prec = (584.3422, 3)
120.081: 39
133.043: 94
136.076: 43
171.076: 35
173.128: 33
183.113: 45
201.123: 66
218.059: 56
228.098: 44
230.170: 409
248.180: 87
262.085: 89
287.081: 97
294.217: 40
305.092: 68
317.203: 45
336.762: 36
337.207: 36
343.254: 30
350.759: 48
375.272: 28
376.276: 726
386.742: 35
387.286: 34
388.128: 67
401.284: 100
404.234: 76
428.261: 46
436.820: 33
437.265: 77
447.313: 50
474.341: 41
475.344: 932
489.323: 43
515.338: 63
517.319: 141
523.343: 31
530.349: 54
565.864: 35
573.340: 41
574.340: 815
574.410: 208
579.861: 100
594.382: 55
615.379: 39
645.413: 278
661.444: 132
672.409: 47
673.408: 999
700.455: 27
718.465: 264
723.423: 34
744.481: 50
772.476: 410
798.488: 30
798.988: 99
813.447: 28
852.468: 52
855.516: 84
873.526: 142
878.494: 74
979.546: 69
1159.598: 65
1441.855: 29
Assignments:
y1 376.28
y2 475.34
y3 574.41
y4 661.44
y5 718.47
y6 878.49
y7 979.55
b1 317.20
b2 404.23
b3 517.32
b4 574.34
b5 673.41
b6 772.48
b7 873.53
y5-18 700.46
b7-18 855.52
b10-18 1159.60
a3 489.32
a5 645.41
a6 744.48
int(SL-28) 173.13
int(SL-18) 183.11
int(SL) 201.12
int(C(cam)G) 218.06
int(TC(cam)) 262.09
int(C(cam)GS-18) 287.08
int(C(cam)GS) 305.09
imm. C(cam) 133.04
tag ion 230.17
Possible identities:
- (tmt)-SSLGVVTC(cam)GSVVK(tmt), almost certain, 99%
PTMs: a TMT 6/10/11-plex tag on the N-terminus, carbamidomethylation on C8 and a TMT 6/10/11-plex tag on K13
Formula: C70[13C]8H137N17[15N]2O23S
Precursor mass error: -1.0 ppm
Matched intensity: 79%
Bond coverage: 12 of 12
Protein match: Stromal cell-derived factor 2 (SDF2, Q99470)
Organism: Homo sapiens
Measured neutral mass: 1750.005 Da
Order taken from the database: none

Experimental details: Biological source: Homo sapiens. Enzymatic digestion was performed using trypsin. How were the spectra acquired? On Q Exactive, using HCD.